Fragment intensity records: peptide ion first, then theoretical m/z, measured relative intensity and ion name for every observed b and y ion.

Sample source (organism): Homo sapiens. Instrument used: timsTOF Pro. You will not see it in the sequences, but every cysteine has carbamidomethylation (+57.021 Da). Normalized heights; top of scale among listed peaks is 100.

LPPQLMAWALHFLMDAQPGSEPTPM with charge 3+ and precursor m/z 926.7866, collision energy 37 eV
436.2554	100	b4+
445.2115	63	y4+
718.3076	61	y7+
815.3604	18	y8+
982.4997	50	b17++
1008.5335	38	b9+
1121.6176	50	b10+

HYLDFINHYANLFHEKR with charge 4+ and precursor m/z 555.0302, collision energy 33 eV
301.1295	33	b2+
432.2565	37	y3+
507.7776	38	y8++
529.2405	100	b4+
569.3154	33	y4+
589.3093	40	y9++
602.2827	56	b9++
637.8013	65	b10++
676.3090	39	b5+
694.8228	53	b11++
716.3839	15	y5+
751.3647	49	b12++
829.4679	41	y6+
903.4359	43	b7+
943.5108	18	y7+
1177.6113	14	y9+

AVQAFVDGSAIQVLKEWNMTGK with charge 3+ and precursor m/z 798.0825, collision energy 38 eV
299.1714	56	b3+
305.1819	65	y3+
370.2085	62	b4+
436.2224	55	y4+
517.2769	32	b5+
736.3447	59	y6+
802.9269	56	y14++
831.4376	57	y15++
865.3873	37	y7+
888.9511	74	y16++
938.4853	61	y17++
993.4822	50	y8+
1012.0195	56	y18++
1047.5381	83	y19++
1095.0566	100	b20++
1106.5663	47	y9+
1111.5674	42	y20++
1161.1016	54	y21++

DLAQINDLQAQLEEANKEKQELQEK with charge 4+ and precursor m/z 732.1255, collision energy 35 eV
428.2140	97	b4+
801.9021	80	y13++
858.4442	99	y14++
922.4734	74	y15++
957.9920	100	y16++
1193.0983	68	y20++
1473.7544	57	y12+

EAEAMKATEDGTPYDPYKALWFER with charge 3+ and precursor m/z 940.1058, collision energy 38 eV
451.2299	46	y3+
532.2072	75	b5+
605.3244	57	y9++
660.3021	32	b6+
821.4304	28	y6+
871.9305	51	y14++
1044.4891	75	y17++
1076.4564	56	b10+
1080.0077	100	y18++
1234.5256	8	b12+
1245.0939	71	y21++

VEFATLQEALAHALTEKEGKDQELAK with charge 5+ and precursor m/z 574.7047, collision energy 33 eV
331.2340	87	y3+
447.2238	67	b4+
509.2642	54	y9++
588.3351	88	y5+
637.8329	95	y11++
703.3621	65	y6+
831.4570	54	y7+
888.4785	65	y8+
976.5260	100	y18++

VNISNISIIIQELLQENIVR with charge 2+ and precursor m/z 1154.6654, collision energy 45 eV
641.3617	90	b6+
728.3937	47	b7+
758.4155	100	y6+
841.4778	91	b8+
1067.6459	43	b10+

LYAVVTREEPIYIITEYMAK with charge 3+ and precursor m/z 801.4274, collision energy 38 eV
277.1547	13	b2+
348.1918	28	b3+
349.1904	32	y3+
428.2177	21	y7++
447.2602	27	b4+
512.2537	34	y4+
531.2849	21	b9++
546.3286	10	b5+
566.2914	30	y9++
579.8113	44	b10++
636.3533	33	b11++
641.2963	25	y5+
647.3763	25	b6+
742.3440	39	y6+
855.4280	21	y7+
881.4929	34	b15++
928.9767	35	y15++
932.5200	32	b8+
968.5121	24	y8+
978.5110	28	y16++
1028.0452	21	y17++
1061.5626	22	b9+
1063.5637	100	y18++
1131.5754	12	y9+
1145.0955	19	y19++
1158.6154	14	b10+
1244.6595	12	y10+
1271.6995	29	b11+
1341.7123	22	y11+
1434.7627	15	b12+
1547.8468	12	b13+

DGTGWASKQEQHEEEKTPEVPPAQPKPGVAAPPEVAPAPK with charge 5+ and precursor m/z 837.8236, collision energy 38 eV
244.1656	100	y2+
453.2582	75	y9++
483.2926	65	y5+
582.3610	38	y6+
650.8666	70	y14++
808.4564	81	y8+
905.5091	71	y9+
960.0411	50	y20++
1084.4800	77	b19++
1300.7260	54	y14+

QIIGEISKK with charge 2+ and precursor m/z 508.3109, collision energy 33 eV
242.1499	100	b2+
475.3239	83	y4+
604.3665	68	y5+
661.3879	82	y6+
774.4720	67	y7+
887.5560	75	y8+